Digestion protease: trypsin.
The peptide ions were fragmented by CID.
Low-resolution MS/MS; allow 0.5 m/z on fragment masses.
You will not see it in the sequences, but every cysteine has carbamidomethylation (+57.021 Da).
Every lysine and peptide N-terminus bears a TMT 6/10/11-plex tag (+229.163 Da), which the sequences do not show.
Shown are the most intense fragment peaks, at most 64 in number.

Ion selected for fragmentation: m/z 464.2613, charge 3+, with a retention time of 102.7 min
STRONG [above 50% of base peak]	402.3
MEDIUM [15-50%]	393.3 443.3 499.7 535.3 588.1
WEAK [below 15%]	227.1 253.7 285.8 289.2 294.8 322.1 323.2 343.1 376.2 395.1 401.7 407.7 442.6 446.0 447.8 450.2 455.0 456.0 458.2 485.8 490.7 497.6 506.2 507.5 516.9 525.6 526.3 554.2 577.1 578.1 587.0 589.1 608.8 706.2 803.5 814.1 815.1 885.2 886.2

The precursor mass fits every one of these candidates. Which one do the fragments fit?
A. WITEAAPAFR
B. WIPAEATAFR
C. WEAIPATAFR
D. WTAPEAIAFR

WTAPEAIAFR, option D. Ion matches (b and y): 3 for A, 2 for B, 2 for C and 13 for D.

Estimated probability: 99%
Matched peaks: 402.3 (y7++), 588.1 (b3+), 443.3 (b6++), 393.3 (y3+ or y7-H2O++), 499.7 (b7++), 535.3 (b8++), 506.2 (y4+), 322.1 (y2+), 589.1 (b3+ 13C), 407.7 (b5++), 458.2 (precursor-H2O+++), 577.1 (y5+), 803.5 (y7+), 885.2 (b6+), 289.2 (y5++), 253.7 (y4++), 814.1 (b5+), 578.1 (y5+ 13C), 886.2 (b6+ 13C), 815.1 (b5+ 13C)